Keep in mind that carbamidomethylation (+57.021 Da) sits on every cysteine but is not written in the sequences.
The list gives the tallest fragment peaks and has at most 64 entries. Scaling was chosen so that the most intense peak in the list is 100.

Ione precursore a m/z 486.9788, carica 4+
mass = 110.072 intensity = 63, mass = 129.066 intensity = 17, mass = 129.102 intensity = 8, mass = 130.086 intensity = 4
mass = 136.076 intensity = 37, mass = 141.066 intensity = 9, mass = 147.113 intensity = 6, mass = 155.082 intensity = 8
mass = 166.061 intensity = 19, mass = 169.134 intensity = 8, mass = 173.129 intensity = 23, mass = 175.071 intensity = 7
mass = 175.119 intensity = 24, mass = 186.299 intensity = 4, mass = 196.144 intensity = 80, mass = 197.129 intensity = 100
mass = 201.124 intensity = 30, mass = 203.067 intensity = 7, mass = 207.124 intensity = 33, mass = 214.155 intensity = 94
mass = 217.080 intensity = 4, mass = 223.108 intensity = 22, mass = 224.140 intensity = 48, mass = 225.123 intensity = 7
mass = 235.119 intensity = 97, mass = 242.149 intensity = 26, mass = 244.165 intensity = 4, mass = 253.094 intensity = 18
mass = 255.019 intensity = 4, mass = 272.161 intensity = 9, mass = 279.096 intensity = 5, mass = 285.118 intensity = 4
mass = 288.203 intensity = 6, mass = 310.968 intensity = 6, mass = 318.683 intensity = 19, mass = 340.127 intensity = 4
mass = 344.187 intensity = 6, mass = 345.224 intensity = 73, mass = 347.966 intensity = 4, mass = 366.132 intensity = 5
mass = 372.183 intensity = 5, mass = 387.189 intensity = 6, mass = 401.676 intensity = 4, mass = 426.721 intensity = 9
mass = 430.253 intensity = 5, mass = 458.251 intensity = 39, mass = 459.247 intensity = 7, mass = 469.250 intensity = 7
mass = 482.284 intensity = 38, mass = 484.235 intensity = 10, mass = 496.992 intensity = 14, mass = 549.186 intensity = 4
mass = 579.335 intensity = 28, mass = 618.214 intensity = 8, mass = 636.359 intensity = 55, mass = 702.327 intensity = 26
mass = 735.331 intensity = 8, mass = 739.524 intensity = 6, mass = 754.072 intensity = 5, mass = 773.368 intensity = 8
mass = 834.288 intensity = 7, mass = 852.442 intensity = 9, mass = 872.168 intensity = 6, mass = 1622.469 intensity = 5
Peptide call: QLPHHDSYDSEGPHGLR (prob. 99%)
Modified residues: none
Molecular formula: C83H121N27O28
Calculated mass: 1943.8874 Da
Error: -0.7 ppm
Intensity explained: 62%
Bond coverage: 10 of 16
Protein match: Gamma-glutamylaminecyclotransferase (GGACT, Q9BVM4)
Taxon: Homo sapiens
Measured neutral mass: 1943.886 Da
Order not fixed by the main ion series: Q1-L2, P3-H4, H5-Y8, S10-E11
Labelled peaks:
110.072 → imm(H)
136.076 → imm(Y)
155.082 → internal GP
175.071 → internal DS-CO
175.119 → y1
203.067 → internal DS
207.124 → internal PH-CO
214.155 → a2
217.080 → internal SE
224.140 → b2-H2O
225.123 → b2-NH3
235.119 → internal PH
242.149 → b2
253.094 → internal HD
279.096 → internal YD
288.203 → y2
318.683 → y6^2
340.127 → internal HDS
345.224 → y3
366.132 → internal DSY
426.721 → y8^2
458.251 → b4-H2O
482.284 → y4
484.235 → y9^2
579.335 → y5
636.359 → y6
735.331 → y13^2
852.442 → y8

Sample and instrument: In terms of species, the sample is from Homo sapiens. Fragmentation | HCD.